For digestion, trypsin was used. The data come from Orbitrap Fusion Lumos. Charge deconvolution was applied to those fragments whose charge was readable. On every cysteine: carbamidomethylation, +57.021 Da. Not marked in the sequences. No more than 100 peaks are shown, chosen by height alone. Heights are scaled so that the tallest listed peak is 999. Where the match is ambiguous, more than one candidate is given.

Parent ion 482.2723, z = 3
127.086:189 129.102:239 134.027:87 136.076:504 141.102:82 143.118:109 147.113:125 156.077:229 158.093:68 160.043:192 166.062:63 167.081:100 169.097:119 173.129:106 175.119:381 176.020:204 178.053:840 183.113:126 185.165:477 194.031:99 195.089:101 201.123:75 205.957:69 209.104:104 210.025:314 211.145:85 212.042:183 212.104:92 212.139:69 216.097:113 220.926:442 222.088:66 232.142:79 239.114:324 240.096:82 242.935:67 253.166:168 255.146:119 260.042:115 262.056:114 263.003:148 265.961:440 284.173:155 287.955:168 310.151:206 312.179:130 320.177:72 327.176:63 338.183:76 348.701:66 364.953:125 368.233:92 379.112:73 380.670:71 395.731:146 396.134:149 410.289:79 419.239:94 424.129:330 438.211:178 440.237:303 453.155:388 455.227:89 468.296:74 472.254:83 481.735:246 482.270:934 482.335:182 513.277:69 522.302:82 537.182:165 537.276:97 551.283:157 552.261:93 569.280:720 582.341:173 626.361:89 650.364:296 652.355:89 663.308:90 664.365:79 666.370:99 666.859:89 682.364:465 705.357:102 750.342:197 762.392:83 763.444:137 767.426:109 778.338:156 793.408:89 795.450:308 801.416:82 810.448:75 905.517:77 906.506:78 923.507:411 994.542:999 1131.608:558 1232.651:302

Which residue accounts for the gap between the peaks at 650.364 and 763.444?
That is a gap of 113.080, so it matches leucine or isoleucine (L/I) (residue mass 113.084).

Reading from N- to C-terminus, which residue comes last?
Arginine, i.e. R.

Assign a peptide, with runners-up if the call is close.
IVTHAQLLEQHR 0.99

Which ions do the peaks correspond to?
y8+ at 994.542, precursor+++ at 482.270, y4+ at 569.280, y9+ at 1131.608, a2+ at 185.165, y5+ at 682.364, y7+ at 923.507, y1+ at 175.119, y6+ at 795.450, y3+ at 440.237, y10+ at 1232.651, b6+ at 650.364, int(THA) at 310.151, int(THAQ) at 438.211, b7+ at 763.444, y2+ at 312.179, y11++ at 666.370, b5+ at 522.302, int(VTH) at 338.183, y1-NH3+ at 158.093